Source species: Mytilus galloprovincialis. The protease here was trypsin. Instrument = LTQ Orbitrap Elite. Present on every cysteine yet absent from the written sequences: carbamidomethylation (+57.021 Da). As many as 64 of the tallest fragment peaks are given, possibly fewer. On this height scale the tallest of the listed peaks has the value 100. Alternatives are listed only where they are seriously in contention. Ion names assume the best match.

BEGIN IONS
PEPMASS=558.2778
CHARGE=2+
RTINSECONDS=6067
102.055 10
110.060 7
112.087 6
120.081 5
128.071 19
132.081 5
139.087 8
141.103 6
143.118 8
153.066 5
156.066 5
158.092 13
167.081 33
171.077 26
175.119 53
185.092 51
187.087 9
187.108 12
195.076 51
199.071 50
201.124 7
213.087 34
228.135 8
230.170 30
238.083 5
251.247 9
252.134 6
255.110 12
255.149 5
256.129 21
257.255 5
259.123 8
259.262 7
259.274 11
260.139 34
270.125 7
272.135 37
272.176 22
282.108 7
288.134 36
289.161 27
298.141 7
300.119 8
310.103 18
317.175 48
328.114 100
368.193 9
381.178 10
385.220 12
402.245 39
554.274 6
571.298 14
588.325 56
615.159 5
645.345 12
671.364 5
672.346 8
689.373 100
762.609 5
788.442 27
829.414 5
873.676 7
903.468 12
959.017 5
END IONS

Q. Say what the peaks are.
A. y(1) +R at 175.119 | y(2) +N at 289.161 | y(3) +I at 402.245 | y(4) +W at 588.325 | y(5) +T at 689.373 | y(6) +V at 788.442 | y(7) +D at 903.468 | b(1) +(+26.02)-E at 156.066 | b(2) +G at 213.087 | b(3) +D at 328.114 | y(1)-NH3 at 158.092 | y(2)-NH3 at 272.135 | y(3)-NH3 at 385.220 | y(4)-NH3 at 571.298 | y(5)-H2O at 671.364 | y(5)-NH3 at 672.346 | b(2)-H2O at 195.076 | b(3)-H2O at 310.103 | a(1) at 128.071 | a(2) at 185.092 | a(3) at 300.119 | int VT at 201.124 | int IN at 228.135 | int TW-CO at 260.139 | int TW-H2O at 270.125 | int TW at 288.134 | imm(E) at 102.055 | imm(R-NH3) at 112.087

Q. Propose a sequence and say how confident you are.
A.
1. (+26.02)-EGDVTWINR (strong)

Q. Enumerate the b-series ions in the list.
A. b1, b2 and b3.

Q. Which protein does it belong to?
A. Cysteine dioxygenase (MGAL_10B022145, A0A8B6HPZ2), residues 350 to 358.

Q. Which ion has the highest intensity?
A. m/z 689.373: y(5), the last 5 residues (TWINR), charge 1+.

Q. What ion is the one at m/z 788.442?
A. m/z 788.442 is y(6): the last 6 residues (VTWINR), charge 1+.